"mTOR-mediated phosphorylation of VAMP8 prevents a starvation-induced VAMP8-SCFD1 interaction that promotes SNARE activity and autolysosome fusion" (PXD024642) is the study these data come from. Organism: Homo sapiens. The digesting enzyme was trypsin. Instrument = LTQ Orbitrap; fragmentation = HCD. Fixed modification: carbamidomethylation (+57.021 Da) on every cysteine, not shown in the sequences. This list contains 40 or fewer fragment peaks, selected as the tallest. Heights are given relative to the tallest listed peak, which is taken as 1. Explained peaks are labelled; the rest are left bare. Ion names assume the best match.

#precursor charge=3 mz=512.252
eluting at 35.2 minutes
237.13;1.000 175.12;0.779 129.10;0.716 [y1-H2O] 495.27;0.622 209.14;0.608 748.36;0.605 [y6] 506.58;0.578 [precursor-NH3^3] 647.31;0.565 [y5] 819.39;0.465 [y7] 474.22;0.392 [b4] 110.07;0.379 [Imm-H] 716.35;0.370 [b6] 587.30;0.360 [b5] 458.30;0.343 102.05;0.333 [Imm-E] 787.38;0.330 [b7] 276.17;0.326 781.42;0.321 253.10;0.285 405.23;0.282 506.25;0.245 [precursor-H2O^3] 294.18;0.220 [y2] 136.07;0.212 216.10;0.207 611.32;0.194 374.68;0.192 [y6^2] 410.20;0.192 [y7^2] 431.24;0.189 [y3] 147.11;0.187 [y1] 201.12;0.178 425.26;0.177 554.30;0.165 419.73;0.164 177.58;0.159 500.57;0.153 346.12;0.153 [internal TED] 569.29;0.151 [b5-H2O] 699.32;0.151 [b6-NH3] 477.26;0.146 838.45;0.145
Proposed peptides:
#1 KTEDLEATSEHFK 0.99
Mods: none; Matched intensity: 51%; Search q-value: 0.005; From protein: Vesicle-associated membrane protein 8 (VAMP8, Q9BV40); Measured neutral mass: 1533.734 Da; Specificity: one end was not made by the enzyme